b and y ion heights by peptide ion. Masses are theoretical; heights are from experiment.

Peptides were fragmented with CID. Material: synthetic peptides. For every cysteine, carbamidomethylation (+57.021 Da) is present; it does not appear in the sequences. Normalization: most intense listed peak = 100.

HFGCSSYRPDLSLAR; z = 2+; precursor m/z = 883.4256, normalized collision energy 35
m/z 1591.732 intensiteit 10 [b14]
m/z 1520.695 intensiteit 3 [b13]
m/z 1481.717 intensiteit 1 [y13]
m/z 1407.611 intensiteit 2 [b12]
m/z 1320.579 intensiteit 3 [b11]
m/z 1264.664 intensiteit 1 [y11]
m/z 1207.495 intensiteit 100 [b10]
m/z 1177.632 intensiteit 3 [y10]
m/z 1090.600 intensiteit 2 [y9]
m/z 995.415 intensiteit 12 [b8]
m/z 839.314 intensiteit 11 [b7]
m/z 814.896 intensiteit 9 [y14^2]
m/z 796.370 intensiteit 6 [b14^2]
m/z 771.436 intensiteit 22 [y7]
m/z 760.851 intensiteit 5 [b13^2]
m/z 741.362 intensiteit 12 [y13^2]
m/z 712.851 intensiteit 3 [y12^2]
m/z 704.309 intensiteit 2 [b12^2]
m/z 676.251 intensiteit 1 [b6]
m/z 674.383 intensiteit 2 [y6]
m/z 660.793 intensiteit 1 [b11^2]
m/z 604.251 intensiteit 2 [b10^2]
m/z 589.219 intensiteit 3 [b5]
m/z 559.356 intensiteit 86 [y5]
m/z 502.187 intensiteit 1 [b4]
m/z 446.272 intensiteit 4 [y4]
m/z 359.240 intensiteit 1 [y3]
m/z 342.156 intensiteit 2 [b3]
m/z 285.135 intensiteit 6 [b2]

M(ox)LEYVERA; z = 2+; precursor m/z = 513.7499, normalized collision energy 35
m/z 879.457 intensiteit 5 [y7]
m/z 781.344 intensiteit 4 [b6]
m/z 766.373 intensiteit 96 [y6]
m/z 652.301 intensiteit 11 [b5]
m/z 637.330 intensiteit 100 [y5]
m/z 553.233 intensiteit 14 [b4]
m/z 474.267 intensiteit 42 [y4]
m/z 469.226 intensiteit 48 [b7^2]
m/z 440.232 intensiteit 1 [y7^2]
m/z 390.169 intensiteit 59 [b3]
m/z 383.690 intensiteit 1 [y6^2]
m/z 375.199 intensiteit 40 [y3]
m/z 261.127 intensiteit 46 [b2]
m/z 246.156 intensiteit 11 [y2]

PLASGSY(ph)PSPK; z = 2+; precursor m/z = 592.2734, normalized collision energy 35
m/z 1086.487 intensiteit 9 [y10]
m/z 1037.434 intensiteit 5 [b10]
m/z 973.403 intensiteit 100 [y9]
m/z 940.381 intensiteit 21 [b9]
m/z 902.366 intensiteit 70 [y8]
m/z 853.349 intensiteit 3 [b8]
m/z 815.333 intensiteit 40 [y7]
m/z 758.312 intensiteit 13 [y6]
m/z 756.296 intensiteit 17 [b7]
m/z 671.280 intensiteit 6 [y5]
m/z 543.747 intensiteit 13 [y10^2]
m/z 513.267 intensiteit 7 [b6]
m/z 487.205 intensiteit 12 [y9^2]
m/z 451.686 intensiteit 4 [y8^2]
m/z 428.250 intensiteit 23 [y4]
m/z 426.235 intensiteit 5 [b5]
m/z 408.170 intensiteit 3 [y7^2]
m/z 369.213 intensiteit 10 [b4]
m/z 331.198 intensiteit 4 [y3]
m/z 282.181 intensiteit 24 [b3]
m/z 244.166 intensiteit 12 [y2]
m/z 211.144 intensiteit 23 [b2]

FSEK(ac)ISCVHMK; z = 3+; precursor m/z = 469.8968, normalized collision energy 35
m/z 993.471 intensiteit 2 [b8]
m/z 874.427 intensiteit 7 [y7]
m/z 761.343 intensiteit 36 [y6]
m/z 734.372 intensiteit 2 [b6]
m/z 674.311 intensiteit 17 [y5]
m/z 647.340 intensiteit 13 [b5]
m/z 630.807 intensiteit 100 [y10^2]
m/z 587.291 intensiteit 67 [y9^2]
m/z 565.769 intensiteit 18 [b9^2]
m/z 534.256 intensiteit 23 [b4]
m/z 522.770 intensiteit 34 [y8^2]
m/z 514.281 intensiteit 14 [y4]
m/z 447.705 intensiteit 94 [b7^2]
m/z 437.717 intensiteit 25 [y7^2]
m/z 415.212 intensiteit 13 [y3]
m/z 381.175 intensiteit 33 [y6^2]
m/z 367.690 intensiteit 12 [b6^2]
m/z 364.150 intensiteit 1 [b3]
m/z 337.659 intensiteit 5 [y5^2]
m/z 324.174 intensiteit 2 [b5^2]
m/z 278.153 intensiteit 11 [y2]
m/z 267.632 intensiteit 1 [b4^2]
m/z 257.644 intensiteit 3 [y4^2]
m/z 235.108 intensiteit 20 [b2]
m/z 208.110 intensiteit 3 [y3^2]
m/z 147.113 intensiteit 5 [y1]

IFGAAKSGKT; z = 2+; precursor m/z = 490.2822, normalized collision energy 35
m/z 866.473 intensiteit 8 [y9]
m/z 860.499 intensiteit 10 [b9]
m/z 732.404 intensiteit 4 [b8]
m/z 719.405 intensiteit 100 [y8]
m/z 675.382 intensiteit 3 [b7]
m/z 662.383 intensiteit 7 [y7]
m/z 591.346 intensiteit 16 [y6]
m/z 588.350 intensiteit 2 [b6]
m/z 520.309 intensiteit 7 [y5]
m/z 460.255 intensiteit 7 [b5]
m/z 433.740 intensiteit 45 [y9^2]
m/z 430.753 intensiteit 22 [b9^2]
m/z 392.214 intensiteit 4 [y4]
m/z 389.218 intensiteit 6 [b4]
m/z 360.206 intensiteit 25 [y8^2]
m/z 318.181 intensiteit 9 [b3]
m/z 261.160 intensiteit 27 [b2]
m/z 248.160 intensiteit 2 [y2]